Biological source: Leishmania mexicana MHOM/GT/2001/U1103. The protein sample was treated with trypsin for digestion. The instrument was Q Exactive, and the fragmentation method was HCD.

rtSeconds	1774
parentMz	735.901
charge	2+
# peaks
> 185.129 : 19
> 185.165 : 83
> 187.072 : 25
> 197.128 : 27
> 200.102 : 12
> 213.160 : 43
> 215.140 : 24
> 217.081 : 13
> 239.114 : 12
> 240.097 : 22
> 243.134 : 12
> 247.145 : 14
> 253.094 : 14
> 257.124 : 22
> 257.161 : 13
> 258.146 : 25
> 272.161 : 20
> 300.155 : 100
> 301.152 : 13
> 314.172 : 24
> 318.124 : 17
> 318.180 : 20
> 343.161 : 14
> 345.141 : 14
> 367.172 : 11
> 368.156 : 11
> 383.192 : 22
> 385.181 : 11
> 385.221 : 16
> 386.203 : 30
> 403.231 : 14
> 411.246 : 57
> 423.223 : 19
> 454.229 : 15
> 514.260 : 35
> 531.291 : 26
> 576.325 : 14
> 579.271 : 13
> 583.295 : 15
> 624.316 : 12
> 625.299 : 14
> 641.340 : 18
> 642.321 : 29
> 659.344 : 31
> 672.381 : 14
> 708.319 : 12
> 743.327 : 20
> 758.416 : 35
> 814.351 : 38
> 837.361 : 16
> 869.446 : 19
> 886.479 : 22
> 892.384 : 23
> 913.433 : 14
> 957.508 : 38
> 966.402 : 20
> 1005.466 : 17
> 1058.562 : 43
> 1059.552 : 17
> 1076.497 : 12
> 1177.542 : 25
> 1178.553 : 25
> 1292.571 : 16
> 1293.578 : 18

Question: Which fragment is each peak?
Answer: y3 +QQK (403.23); y4 +Q (531.29); y5 +Q (659.34); y6 +V (758.42); y7 +Q (886.48); y8 +A (957.51); y9 +T (1058.56); b3 +IGE (300.16); y2-H2O (257.16); y2-NH3 (258.15); y3-H2O (385.22); y3-NH3 (386.20); y4-NH3 (514.26); y5-NH3 (642.32); y7-NH3 (869.45); a3 (272.16); internal TAQ (301.15); internal QQQ (385.18)

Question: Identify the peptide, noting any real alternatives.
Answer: IGELTAQVQQQQK (prob. 99%)
Further peaks fit a co-eluting peptide: FNSREEELMC[Carbamidomethyl]R, 2+, precursor 735.83. Ions: y4 (579.27); y5 (708.32); y6 (837.36); b7 (892.38); y7 (966.40); b8 (1005.47)